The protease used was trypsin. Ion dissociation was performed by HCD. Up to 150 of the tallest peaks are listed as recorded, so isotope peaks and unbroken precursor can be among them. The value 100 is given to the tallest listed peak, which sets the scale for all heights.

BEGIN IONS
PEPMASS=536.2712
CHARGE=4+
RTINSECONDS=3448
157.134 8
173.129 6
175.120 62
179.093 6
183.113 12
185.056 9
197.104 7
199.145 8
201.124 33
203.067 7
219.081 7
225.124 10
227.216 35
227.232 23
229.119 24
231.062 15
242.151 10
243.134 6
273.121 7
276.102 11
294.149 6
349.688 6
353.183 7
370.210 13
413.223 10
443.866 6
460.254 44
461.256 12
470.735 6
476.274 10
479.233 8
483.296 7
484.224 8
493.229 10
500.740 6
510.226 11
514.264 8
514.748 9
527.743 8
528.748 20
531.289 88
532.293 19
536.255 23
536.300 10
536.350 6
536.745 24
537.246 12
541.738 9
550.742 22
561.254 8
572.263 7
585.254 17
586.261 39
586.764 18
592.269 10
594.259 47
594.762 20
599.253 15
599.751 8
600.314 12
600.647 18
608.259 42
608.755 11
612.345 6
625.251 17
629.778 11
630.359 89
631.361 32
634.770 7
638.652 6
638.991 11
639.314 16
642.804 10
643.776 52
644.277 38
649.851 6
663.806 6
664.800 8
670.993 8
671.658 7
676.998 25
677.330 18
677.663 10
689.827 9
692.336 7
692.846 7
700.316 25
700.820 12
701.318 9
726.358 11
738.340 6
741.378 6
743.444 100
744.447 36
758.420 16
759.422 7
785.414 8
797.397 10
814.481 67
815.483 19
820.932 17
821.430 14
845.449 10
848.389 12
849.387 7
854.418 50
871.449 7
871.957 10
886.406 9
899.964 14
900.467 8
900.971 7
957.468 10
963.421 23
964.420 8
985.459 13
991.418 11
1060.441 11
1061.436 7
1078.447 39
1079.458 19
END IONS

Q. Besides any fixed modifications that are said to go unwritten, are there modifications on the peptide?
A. Negative.

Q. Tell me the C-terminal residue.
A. R, that is, arginine.

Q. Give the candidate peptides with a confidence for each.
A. IDDGTADRPYSHALVAGIDR (confidence 0.99)

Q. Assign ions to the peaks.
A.
ion	m/z
y1	175.120
a2	201.124
internal-DD-CO	203.067
b2	229.119
internal-DD	231.062
internal-AGI	242.151
y2-NH3	273.121
y4	460.254
y4 iso1	461.256
y9^2+	476.274
y5-NH3	514.264
y5	531.289
y5 iso1	532.293
y17^3+	600.314
y17^3+ iso1	600.647
y6-H2O	612.345
y6	630.359
y6 iso1	631.361
y18^3+	638.652
y18^3+ iso1	638.991
y12^2+	649.851
b12^2+	664.800
y19^3+	676.998
y19^3+ iso1	677.330
y19^3+ iso2	677.663
b13^2+	700.316
b13^2+ iso1	700.820
b13^2+ iso2	701.318
y7	743.444
y7 iso1	744.447
y14^2+	785.414
y8	814.481
y8 iso1	815.483
y15^2+	820.932
y15^2+ iso1	821.430
y16^2+	871.449
y16^2+ iso1	871.957
y17^2+	899.964
y17^2+ iso1	900.467
y17^2+ iso2	900.971

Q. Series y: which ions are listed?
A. y1, y4, y5, y6, y7, y8, y9, y12, y14, y15, y16, y17, y18 and y19.

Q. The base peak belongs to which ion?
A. That's y7 at m/z 743.444, in other words the last 7 residues (LVAGIDR), charge 1+.

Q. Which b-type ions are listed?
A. b2, b12 and b13.

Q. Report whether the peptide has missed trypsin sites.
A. Zero.